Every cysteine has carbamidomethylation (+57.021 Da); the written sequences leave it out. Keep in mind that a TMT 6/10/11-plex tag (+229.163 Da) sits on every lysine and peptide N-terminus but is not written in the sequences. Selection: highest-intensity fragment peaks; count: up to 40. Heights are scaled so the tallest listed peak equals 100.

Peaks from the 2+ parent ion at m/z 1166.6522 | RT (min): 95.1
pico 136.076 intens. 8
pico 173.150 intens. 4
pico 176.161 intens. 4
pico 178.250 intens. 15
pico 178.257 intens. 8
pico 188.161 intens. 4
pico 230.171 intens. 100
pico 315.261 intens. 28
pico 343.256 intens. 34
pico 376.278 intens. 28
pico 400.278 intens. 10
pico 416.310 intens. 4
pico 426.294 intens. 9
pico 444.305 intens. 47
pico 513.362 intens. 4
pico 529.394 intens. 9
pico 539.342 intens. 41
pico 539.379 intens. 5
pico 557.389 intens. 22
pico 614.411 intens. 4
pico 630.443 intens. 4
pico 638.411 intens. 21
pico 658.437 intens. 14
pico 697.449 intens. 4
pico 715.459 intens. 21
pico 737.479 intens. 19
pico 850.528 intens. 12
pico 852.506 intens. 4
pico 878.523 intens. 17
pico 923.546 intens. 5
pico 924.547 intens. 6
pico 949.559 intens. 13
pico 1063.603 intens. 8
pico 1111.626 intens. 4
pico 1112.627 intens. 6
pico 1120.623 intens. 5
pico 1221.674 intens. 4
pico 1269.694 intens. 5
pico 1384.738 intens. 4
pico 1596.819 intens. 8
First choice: ITITGYANGTSTADVVYK
Confidence in the match: 99%
Modified residues: only the fixed ones | Monoisotopic mass: 2331.2728 Da | Precursor mass error: +7.3 ppm | Bonds covered: 16 of 17 | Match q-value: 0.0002 | From protein: Prepilin-type N-terminal cleavage/methylation domain-containing protein (Dhaf_3556, B8FQB3) | Residues: 130-147 | Observed mass: 2331.290 Da | Order taken from the database: S11-T12
Fragment annotation: {"136.076": "Imm-Y", "230.171": "intact tag", "315.261": "a1", "343.256": "b1", "376.278": "y1", "416.310": "a2", "426.294": "b2-H2O", "444.305": "b2", "529.394": "a3", "539.342": "y2", "539.379": "b3-H2O", "557.389": "b3", "630.443": "a4", "638.411": "y3", "658.437": "b4", "697.449": "b5-H2O", "715.459": "b5", "737.479": "y4", "850.528": "a6", "852.506": "y5", "878.523": "b6", "923.546": "y6", "924.547": "y6 M+1", "949.559": "b7", "1063.603": "b8", "1111.626": "y8", "1120.623": "b9", "1221.674": "b10", "1269.694": "y10"}

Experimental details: The sample comes from Desulfitobacterium hafniense DCB-2. The protein sample was treated with trypsin for digestion. Setup: Orbitrap Fusion Lumos, HCD.